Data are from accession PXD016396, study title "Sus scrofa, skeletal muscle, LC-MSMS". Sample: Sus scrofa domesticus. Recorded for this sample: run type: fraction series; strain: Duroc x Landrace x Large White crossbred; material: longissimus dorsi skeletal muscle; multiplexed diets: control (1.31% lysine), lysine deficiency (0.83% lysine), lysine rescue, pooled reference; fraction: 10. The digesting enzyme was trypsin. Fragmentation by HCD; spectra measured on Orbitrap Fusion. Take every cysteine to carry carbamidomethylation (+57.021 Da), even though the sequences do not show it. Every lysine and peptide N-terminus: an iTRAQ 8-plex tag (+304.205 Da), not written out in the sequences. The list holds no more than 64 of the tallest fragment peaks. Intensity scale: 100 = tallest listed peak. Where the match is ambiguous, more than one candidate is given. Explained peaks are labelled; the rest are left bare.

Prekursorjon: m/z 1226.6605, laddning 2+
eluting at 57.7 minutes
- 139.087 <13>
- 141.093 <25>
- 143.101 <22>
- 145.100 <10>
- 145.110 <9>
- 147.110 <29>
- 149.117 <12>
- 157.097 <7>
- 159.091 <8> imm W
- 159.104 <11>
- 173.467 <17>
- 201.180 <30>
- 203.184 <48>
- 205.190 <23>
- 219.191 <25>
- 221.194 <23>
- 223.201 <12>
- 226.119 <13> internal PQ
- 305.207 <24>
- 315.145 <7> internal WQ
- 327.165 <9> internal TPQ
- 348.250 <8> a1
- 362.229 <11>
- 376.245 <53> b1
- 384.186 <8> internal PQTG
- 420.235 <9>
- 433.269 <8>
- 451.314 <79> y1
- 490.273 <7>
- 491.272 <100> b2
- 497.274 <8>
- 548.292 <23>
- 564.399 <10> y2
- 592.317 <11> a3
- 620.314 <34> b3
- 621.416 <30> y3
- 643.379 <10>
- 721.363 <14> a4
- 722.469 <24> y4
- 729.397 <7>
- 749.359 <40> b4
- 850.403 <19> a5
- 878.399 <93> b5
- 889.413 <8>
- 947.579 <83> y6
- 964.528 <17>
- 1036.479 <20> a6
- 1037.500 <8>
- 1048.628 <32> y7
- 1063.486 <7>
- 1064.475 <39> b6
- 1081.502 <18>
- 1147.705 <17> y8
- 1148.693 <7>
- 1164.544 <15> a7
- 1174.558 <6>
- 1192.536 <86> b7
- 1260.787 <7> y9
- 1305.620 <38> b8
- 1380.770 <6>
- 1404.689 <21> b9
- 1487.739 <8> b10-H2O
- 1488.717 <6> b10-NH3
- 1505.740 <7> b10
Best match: ADEEEWQIVTPQTGLK, secure
PTMs: only the fixed ones; Monoisotopic mass: 2451.3107 Da; Precursor mass error: -1.7 ppm; Backbone bonds with an ion: 14 of 15; Residues the ladder does not order: P11-Q12